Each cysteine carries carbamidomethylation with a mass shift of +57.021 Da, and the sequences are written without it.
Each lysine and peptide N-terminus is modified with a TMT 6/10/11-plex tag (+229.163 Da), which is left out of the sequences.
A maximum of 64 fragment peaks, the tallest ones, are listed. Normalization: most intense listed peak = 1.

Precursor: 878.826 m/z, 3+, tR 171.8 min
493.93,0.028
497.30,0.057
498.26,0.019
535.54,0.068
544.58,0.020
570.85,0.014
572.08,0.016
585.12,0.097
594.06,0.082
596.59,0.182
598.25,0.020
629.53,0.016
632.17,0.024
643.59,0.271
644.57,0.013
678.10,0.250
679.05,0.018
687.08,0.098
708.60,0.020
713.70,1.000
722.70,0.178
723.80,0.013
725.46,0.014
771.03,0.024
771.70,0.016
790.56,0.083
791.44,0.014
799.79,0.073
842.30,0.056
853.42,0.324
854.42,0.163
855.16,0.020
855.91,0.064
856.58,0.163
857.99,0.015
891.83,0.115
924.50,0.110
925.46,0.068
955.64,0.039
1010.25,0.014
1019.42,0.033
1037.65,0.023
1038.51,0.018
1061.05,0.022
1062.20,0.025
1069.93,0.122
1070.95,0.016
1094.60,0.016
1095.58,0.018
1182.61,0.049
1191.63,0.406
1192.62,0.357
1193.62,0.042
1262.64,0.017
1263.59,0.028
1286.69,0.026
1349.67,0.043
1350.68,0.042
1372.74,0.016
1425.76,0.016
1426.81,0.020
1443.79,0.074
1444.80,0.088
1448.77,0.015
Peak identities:
y13 1191.63
y13 M+1 1192.62
y9 853.42
b9²⁺ 643.59
b10-H2O²⁺ 678.10
y13²⁺ 596.59
b11²⁺ 722.70
y9 M+1 854.42
b19²⁺ 1069.93
b15²⁺ 891.83
y10 924.50
b10²⁺ 687.08
b13-H2O²⁺ or b4 790.56
b8²⁺ 594.06
b11 1443.79
y10 M+1 925.46
b14²⁺ 855.91
y5 497.30
y15 1349.67
y15 M+1 1350.68
b6²⁺ 493.93
b12²⁺ 771.03
y11 1037.65
y5 M+1 498.26
y11 M+1 1038.51
y12 1094.60
y16 1448.77
Proposed sequence: YIHFPVTVVSAPGLAPSATPGAPR - secure, 99%
Modified residues: only the fixed ones; Molecular formula: C120[13C]4H193N30[15N]O32; Theoretical neutral mass: 2633.4532 Da; Share of listed intensity explained: 60%; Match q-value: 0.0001; Organism: Homo sapiens; Neutral mass: 2633.456 Da; Order not shown by the fragments: Y1-V6, T7-V8, P16-T19, P20-R24

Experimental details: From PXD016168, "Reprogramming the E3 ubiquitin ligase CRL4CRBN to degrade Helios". Biological source: Homo sapiens. Conditions of this sample: run type: fraction series; strain: Jurkat; material: cells; health: T-cell acute lymphoblastic leukemia cell line; time: 4 hours; tmt channels: vehicle (DMSO) x3, ALV1 1 µM, ALV2 1 µM; fraction: 6. Protein cleavage by trypsin. MS2 spectra: CID, acquired on Orbitrap Fusion Lumos. Fragment masses are of low resolution, good to about 0.5 m/z.